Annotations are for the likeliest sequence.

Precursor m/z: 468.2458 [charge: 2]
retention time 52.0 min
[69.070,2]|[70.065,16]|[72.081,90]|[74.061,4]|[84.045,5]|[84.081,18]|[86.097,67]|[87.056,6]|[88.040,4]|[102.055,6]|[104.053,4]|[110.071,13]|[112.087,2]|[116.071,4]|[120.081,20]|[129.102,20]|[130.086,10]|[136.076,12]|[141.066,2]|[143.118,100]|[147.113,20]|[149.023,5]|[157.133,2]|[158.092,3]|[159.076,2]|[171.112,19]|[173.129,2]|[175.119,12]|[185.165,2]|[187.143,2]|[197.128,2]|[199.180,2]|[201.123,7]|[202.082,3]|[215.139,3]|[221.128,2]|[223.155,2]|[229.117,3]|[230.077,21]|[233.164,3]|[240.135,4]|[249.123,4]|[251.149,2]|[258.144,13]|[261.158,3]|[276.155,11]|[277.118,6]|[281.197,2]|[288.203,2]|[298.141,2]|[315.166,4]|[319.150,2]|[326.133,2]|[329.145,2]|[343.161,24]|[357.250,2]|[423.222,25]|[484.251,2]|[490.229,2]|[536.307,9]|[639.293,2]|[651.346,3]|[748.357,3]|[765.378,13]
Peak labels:
143.118: a2
72.081: imm. V
86.097: imm. L/I
423.222: y3
343.161: internal-NDI
230.077: internal-ND
147.113: y1
129.102: y1-H2O
120.081: imm. F
171.112: b2
84.081: imm. K-NH3
765.378: y6
258.144: y2-H2O
276.155: y2
130.086: y1-NH3
536.307: y4
201.123: internal-DI-CO
277.118: internal-FE
102.055: imm. E
87.056: imm. N
84.045: imm. E-H2O
249.123: internal-FE-CO
88.040: imm. D
748.357: y6-NH3
229.117: internal-DI
261.158: internal-IF
202.082: internal-ND-CO
233.164: internal-IF-CO
490.229: internal-NDIF
329.145: internal-VND
Proposed sequence: AVNDIFEK [99%]
Matched intensity: 81% | Bond coverage: 5 of 7 | Observed mass: 934.477 Da | Order not fixed by the main ion series: A1-V2, N3-D4

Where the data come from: The sample was prepared from Schistosoma mansoni. Sample conditions: material: male posterior third (back end); time: adult, 45 days after mouse infection; sex: male. The digestion used trypsin.